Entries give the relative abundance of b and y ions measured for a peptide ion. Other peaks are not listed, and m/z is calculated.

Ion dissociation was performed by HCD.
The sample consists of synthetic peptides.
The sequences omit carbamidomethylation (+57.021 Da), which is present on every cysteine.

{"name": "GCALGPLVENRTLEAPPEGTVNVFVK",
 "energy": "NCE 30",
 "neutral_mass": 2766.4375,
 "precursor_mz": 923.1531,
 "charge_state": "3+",
 "MZ": [147.113, 218.059, 246.181, 289.096, 393.250, 402.181, 459.202, 492.318, 545.301, 556.255, 593.827, 606.361, 629.346, 669.339, 705.429, 768.407, 791.406, 863.499, 936.005, 992.541, 1000.526, 1050.060, 1089.594, 1106.602, 1155.129, 1183.639, 1186.647, 1240.181, 1257.684, 1275.700, 1386.726, 1510.768, 1581.805],
 "relInt": [10, 29, 10, 81, 17, 9, 9, 5, 14, 1, 100, 10, 1, 1, 3, 3, 1, 14, 4, 6, 14, 8, 32, 3, 35, 53, 49, 9, 10, 7, 3, 9, 13],
 "assignment": ["y1", "b2", "y2", "b3", "y3", "b4", "b5", "y4", "y10++", "b6", "y11++", "y5", "y12++", "b7", "y6", "b8", "b15++", "y8", "y17++", "y9", "y18++", "y19++", "y10", "y20++", "y21++", "y22++", "y11", "y23++", "y12", "y24++", "y13", "b14", "b15"]}

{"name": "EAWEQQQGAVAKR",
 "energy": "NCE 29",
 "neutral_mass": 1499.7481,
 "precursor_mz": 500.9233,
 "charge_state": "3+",
 "MZ": [175.119, 201.087, 237.163, 272.682, 301.193, 303.214, 365.222, 374.251, 387.166, 429.251, 473.319, 493.281, 516.209, 544.357, 557.802, 601.378, 650.841, 686.360, 729.437, 857.495, 985.554, 1114.596],
 "relInt": [73, 11, 10, 6, 20, 15, 11, 55, 5, 19, 51, 36, 4, 26, 57, 100, 29, 10, 51, 27, 10, 6],
 "assignment": ["y1", "b2", "y4++", "y5++", "y6++", "y2", "y7++", "y3", "b3", "y8++", "y4", "y9++", "b4", "y5", "y10++", "y6", "y11++", "y12++", "y7", "y8", "y9", "y10"]}

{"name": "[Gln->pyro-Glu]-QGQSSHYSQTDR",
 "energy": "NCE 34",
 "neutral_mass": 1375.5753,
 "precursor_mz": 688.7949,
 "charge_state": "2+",
 "MZ": [169.061, 175.119, 290.146, 297.119, 384.151, 391.194, 453.707, 471.183, 497.223, 519.252, 540.739, 544.226, 604.768, 606.284, 608.242, 633.279, 769.348, 771.306, 858.338, 906.406, 986.396, 993.438, 1080.470, 1202.471],
 "relInt": [3, 45, 7, 45, 8, 14, 41, 2, 13, 15, 15, 2, 1, 83, 39, 2, 100, 15, 6, 33, 4, 13, 8, 6],
 "assignment": ["b2", "y1", "y2", "b3", "b4", "y3", "y7++", "b5", "y8++", "y4", "y9++", "b10++", "y10++", "y5", "b6", "y11++", "y6", "b7", "b8", "y7", "b9", "y8", "y9", "b11"]}